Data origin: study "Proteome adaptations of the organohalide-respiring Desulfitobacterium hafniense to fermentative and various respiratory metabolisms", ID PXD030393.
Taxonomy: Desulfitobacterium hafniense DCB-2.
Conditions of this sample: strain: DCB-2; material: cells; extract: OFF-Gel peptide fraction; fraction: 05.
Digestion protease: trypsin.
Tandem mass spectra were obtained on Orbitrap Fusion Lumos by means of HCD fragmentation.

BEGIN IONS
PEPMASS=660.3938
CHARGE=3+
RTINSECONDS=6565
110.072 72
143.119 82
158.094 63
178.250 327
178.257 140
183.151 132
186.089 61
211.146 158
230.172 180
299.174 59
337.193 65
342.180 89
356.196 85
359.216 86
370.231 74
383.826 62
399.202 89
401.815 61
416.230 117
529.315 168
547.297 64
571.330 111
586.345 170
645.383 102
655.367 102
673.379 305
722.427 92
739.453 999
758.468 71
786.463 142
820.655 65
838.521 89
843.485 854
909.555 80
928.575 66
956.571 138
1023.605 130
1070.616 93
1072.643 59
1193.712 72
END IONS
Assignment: (tmt)-ELNSLGINAVPLIGPSR
Posterior probability: 0.99
Monoisotopic mass: 1978.1414 Da | Mass error: +9.2 ppm | Backbone bonds with an ion: 11 of 16 | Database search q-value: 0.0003 | Protein: pPIWI-RE three-gene island domain-containing protein (Dhaf_0646, B8FVS5) | Residues: 284-300 | Organism: Desulfitobacterium hafniense | Measured neutral mass: 1978.160 Da | Order not fixed by the main ion series: L2-N3, P11-L12, G14-R17
Matched peaks:
158.094: y(1)-NH3
183.151: internal PL-CO
186.089: internal NA
211.146: internal PL
230.172: tag ion
299.174: internal INA
342.180: y(3)-NH3
356.196: internal GINA
359.216: b(1)
370.231: y(7)^2
399.202: y(4)-NH3
416.230: y(4)
529.315: y(5)
586.345: b(3)
645.383: y(13)-NH3^2
655.367: b(4)-H2O
673.379: b(4)
722.427: y(7)-NH3
739.453: y(7)
758.468: a(5)
786.463: b(5)
838.521: y(8)
843.485: b(6)
909.555: y(9)
928.575: a(7)
956.571: b(7)
1023.605: y(10)
1070.616: b(8)
1193.712: y(12)